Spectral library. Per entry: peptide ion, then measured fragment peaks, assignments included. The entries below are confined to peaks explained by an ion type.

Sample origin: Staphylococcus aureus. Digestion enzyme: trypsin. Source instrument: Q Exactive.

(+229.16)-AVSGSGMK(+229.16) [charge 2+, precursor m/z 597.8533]
230.170	100	intact tag
273.212	29	a1
301.207	71	b1
372.280	18	a2
376.275	9	y1
400.275	40	b2
459.313	3	a3
487.307	16	b3
507.325	10	y2
544.328	5	b4
564.345	18	y3
588.847	12	parent-H2O++
603.366	3	a5
631.361	9	b5
651.377	14	y4
688.381	6	b6
708.398	30	y5
795.430	71	y6
894.497	46	y7
Estimated confidence: strong

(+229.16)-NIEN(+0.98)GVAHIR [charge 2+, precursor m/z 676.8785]
110.072	73	imm(H)
112.087	5	imm(R-NH3)
158.092	6	y1-NH3
175.119	70	y1
181.108	5	int AH-CO
209.103	8	int AH
223.155	6	int HI-CO
230.170	54	intact tag
251.151	9	int HI
271.177	7	y2-NH3
288.203	10	y2
316.218	14	a1
344.213	59	b1
365.193	9	int GVAH
408.236	15	y3-NH3
425.262	9	y3
429.303	20	a2
457.297	23	b2
496.300	8	y4
558.346	7	a3
586.340	35	b3
589.823	4	b9++
635.363	19	y6-NH3
667.872	12	parent-H2O++
684.340	5	b4-NH3
701.367	100	b4
767.416	45	y7
829.463	10	a6
857.457	27	b6
896.459	24	y8
900.499	8	a7
910.488	4	b7-H2O
928.494	65	b7
1009.543	15	y9
1037.558	16	a8
1065.553	43	b8
Estimated confidence: very strong

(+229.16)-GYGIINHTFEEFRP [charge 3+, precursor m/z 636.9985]
102.055	12	imm(E)
110.072	100	imm(H)
116.071	8	y1
120.081	29	imm(F)
136.075	20	imm(Y)
230.170	42	intact tag
249.123	5	int TF
252.109	7	int NH
255.145	5	y2-NH3
402.218	9	y3-NH3
419.240	26	y3
450.255	8	b2
484.265	7	b7-NH3++
507.277	49	b3
548.283	10	y4
592.366	35	a4
620.361	84	b4
677.325	14	y5
705.452	6	a5
733.445	35	b5
819.493	6	a6
824.393	45	y6
847.487	55	b6
907.430	5	y7-H2O
925.441	49	y7
984.547	6	b7
1044.491	13	y8-H2O
1062.501	10	y8
1067.586	6	b8-H2O
1176.542	8	y9
Estimated confidence: very strong

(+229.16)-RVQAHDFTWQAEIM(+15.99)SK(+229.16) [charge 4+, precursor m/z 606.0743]
101.071	15	imm(Q)
102.055	12	imm(E)
110.072	9	imm(H)
120.081	7	imm(F)
159.092	54	imm(W)
201.087	8	int AE
230.170	35	intact tag
315.145	5	int WQ
376.276	35	y1
445.297	15	y2-H2O
463.308	70	y2
546.345	63	y3-CH4SO
592.331	10	y3-H2O
610.343	45	y3
659.429	30	y4-CH4SO
723.428	14	y4
788.472	10	y5-CH4SO
793.499	6	a5
821.494	14	b5
852.470	5	y5
859.508	10	y6-CH4SO
919.495	7	b6-NH3
923.509	4	y6
936.522	100	b6
1055.595	10	a7
1083.590	39	b7
1156.643	15	a8
1166.626	68	b8-H2O
1184.638	90	b8
1342.722	29	a9
1352.706	14	b9-H2O
1370.718	40	b9
1470.778	9	a10
1480.766	6	b10-H2O
1498.774	44	b10
1569.810	19	b11
1698.855	15	b12
Estimated confidence: very strong

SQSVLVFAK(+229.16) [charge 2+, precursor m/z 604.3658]
101.071	3	imm(Q)
120.081	5	imm(F)
159.113	6	int SV-CO
185.165	6	int VL-CO
187.108	12	int SV
198.087	6	b2-H2O
213.160	8	int VL
216.098	46	b2
230.170	30	intact tag
282.181	6	int SVL-H2O
285.119	57	b3-H2O
297.156	5	int QSV-H2O
300.191	12	int SVL
303.130	19	b3
315.166	2	int QSV
374.203	2	a4
376.275	53	y1
384.187	22	b4-H2O
385.170	1	b4-NH3
399.260	2	int SVLV
402.198	4	b4
447.312	51	y2
487.287	1	a5
497.272	5	b5-H2O
515.281	3	b5
594.380	100	y3
693.449	57	y4
806.533	42	y5
905.601	6	y6
992.633	10	y7
Estimated confidence: very strong

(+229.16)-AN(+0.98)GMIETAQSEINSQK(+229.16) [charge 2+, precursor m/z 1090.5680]
230.170	33	intact tag
273.212	8	a1
301.207	14	b1
376.275	15	y1
416.234	100	b2
473.255	5	b3
487.306	1	y2-NH3
504.334	7	y2
576.301	5	a4
591.366	11	y3
604.296	8	b4
688.383	3	y4-NH3
705.409	16	y4
717.380	7	b5
818.427	1	a6
818.493	9	y5
846.422	9	b6
929.456	1	b7-H2O
947.538	3	y6
1000.499	1	b8-H2O
1018.507	4	b8
1034.567	10	y7
1118.572	1	a9
1144.622	1	y8-H2O
1145.598	2	y8-NH3
1146.564	5	b9
1162.625	5	y8
1334.718	6	y10
1344.629	2	b11-H2O
1362.641	6	b11
1445.741	1	y11-H2O
1463.753	6	y11
1475.724	3	b12
1576.836	2	y12
1589.767	3	b13
1746.891	3	y14-H2O
1764.898	27	y14
1804.858	1	b15
1862.899	1	y15-NH3
1879.928	5	y15
Estimated confidence: very strong